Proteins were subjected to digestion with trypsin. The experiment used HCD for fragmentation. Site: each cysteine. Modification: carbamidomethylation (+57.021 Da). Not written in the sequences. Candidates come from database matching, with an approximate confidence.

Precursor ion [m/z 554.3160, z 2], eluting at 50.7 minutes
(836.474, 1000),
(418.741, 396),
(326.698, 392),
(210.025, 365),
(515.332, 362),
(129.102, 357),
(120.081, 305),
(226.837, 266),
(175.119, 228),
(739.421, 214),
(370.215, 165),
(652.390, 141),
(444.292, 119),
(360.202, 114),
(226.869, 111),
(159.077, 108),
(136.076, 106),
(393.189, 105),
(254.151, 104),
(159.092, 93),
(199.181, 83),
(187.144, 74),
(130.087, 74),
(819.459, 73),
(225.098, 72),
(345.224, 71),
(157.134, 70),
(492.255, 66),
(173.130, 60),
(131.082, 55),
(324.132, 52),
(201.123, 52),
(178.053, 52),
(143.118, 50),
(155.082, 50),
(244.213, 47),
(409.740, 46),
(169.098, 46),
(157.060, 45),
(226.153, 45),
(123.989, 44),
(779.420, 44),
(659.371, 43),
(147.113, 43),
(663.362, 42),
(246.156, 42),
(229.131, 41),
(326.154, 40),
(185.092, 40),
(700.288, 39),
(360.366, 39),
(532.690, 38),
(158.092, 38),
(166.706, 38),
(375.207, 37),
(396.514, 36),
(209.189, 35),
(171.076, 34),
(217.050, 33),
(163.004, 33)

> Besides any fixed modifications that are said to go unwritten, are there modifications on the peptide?
No, there is none to report.

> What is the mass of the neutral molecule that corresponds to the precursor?
Neutral mass: 1106.617 Da; formula: (m/z − 1.00728) × 2.

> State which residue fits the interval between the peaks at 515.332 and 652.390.
Between the peaks lies a gap of 137.058, matching histidine (H), for which the residue mass is 137.059.

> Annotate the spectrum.
a2 = 131.082, y1-NH3 = 158.092, b2 = 159.077, SI-CO internal = 173.130, y1 = 175.119, PS internal = 185.092, SI internal = 201.123, SH internal = 225.098, y2-NH3 = 229.131, y2 = 246.156, b3-H2O = 254.151, y6++ = 326.698, y3 = 345.224, y7++ = 370.215, PSHA internal = 393.189, y8++ = 418.741, y4 = 444.292, PSHAV internal = 492.255, y5 = 515.332, y6 = 652.390, y7 = 739.421, y8 = 836.474

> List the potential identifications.
ASIPSHAVVAR, probability 0.99

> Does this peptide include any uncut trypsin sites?
Missed sites: 0.

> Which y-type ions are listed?
y1, y2, y3, y4, y5, y6, y7 and y8.

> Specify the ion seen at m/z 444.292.
The peak at m/z 444.292 comes from y4, that is, the last 4 residues (VVAR), charge 1+.

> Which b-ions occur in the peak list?
b2.